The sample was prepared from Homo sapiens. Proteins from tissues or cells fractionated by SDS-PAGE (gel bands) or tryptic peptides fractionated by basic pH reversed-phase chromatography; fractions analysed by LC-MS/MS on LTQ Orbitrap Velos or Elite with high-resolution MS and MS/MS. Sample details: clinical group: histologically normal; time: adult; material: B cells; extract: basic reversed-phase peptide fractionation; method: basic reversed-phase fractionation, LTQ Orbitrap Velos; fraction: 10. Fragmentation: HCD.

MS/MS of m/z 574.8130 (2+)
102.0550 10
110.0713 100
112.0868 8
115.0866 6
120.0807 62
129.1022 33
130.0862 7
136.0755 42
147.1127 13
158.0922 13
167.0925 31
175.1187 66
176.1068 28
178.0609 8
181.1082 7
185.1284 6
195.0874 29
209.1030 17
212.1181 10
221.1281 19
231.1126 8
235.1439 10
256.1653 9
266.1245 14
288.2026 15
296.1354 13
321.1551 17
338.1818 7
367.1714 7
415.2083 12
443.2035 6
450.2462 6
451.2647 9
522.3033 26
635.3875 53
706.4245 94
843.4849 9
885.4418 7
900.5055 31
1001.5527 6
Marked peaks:
y1 +R 175.1187
y2 +Y 338.1818
y3 +L 451.2647
y4 +A 522.3033
y5 +L 635.3875
y6 +A 706.4245
y7 +H 843.4849
y8 +G 900.5055
y9 +T 1001.5527
b4 443.2035
y1-NH3 158.0922
y2-NH3 321.1551
b2-H2O 231.1126
a2 221.1281
a4 415.2083
GH-CO internal 167.0925
HA-CO internal 181.1082
AL internal 185.1284
GH internal 195.0874
HA internal 209.1030
ALA internal 256.1653
GHA internal 266.1245
TGH internal 296.1354
TGHA internal 367.1714
immonium H 110.0713
immonium R-NH3 112.0868
immonium F 120.0807
immonium Y 136.0755
Putative IDs:
  FTGHALALYR (confidence 99%)
PTMs: none | Chemical formula: C54H81N15O13 | Error: -2.1 ppm | Explained intensity: 83% | Bonds covered: 9 of 9 | Measured neutral mass: 1147.611 Da | Residues whose order the peaks leave open: none